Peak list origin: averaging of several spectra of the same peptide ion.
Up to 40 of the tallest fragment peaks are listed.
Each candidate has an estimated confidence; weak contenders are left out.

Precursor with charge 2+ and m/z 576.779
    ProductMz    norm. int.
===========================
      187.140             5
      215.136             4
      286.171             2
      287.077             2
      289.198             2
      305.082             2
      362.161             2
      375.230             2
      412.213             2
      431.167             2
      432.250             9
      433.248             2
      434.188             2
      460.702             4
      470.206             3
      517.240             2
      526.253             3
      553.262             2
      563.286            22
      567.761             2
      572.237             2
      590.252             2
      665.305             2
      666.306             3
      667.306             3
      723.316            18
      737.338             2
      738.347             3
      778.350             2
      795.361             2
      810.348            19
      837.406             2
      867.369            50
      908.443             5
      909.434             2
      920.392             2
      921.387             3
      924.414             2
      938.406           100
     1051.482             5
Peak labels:
  375.230 y3+ +SIR
  432.250 y4+ +G
  563.286 y5+ +M
  723.316 y6+ +C(+57.02)
  362.161 y6++
  810.348 y7+ +S
  867.369 y8+ +G
  434.188 y8++
  938.406 y9+ +A
  1051.482 y10+ +L
  526.253 y10++
  215.136 b2+ +TL
  286.171 b3+ +A
  590.252 b6+ +GSC(+57.02)
  920.392 y9-H2O+
  921.387 y9-NH3+
  460.702 y9-H2O++
  517.240 y10-H2O++
  412.213 b5-H2O+
  572.237 b6-H2O+
  187.140 a2+
  567.761 parent-H2O++
  287.077 internal-GSC(+57.02)-H2O
  305.082 internal-GSC(+57.02)
  433.248 y4+ M+1
Best candidate: TLAGSC(+57.02)MGSIR
Est. probability: 99%
Alternative assignments: -
Modified residues: carbamidomethylation on C6
Monoisotopic mass: 1151.5427 Da
Matched intensity: 88%

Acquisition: organism=Zea mays. Ion dissociation was performed by CID.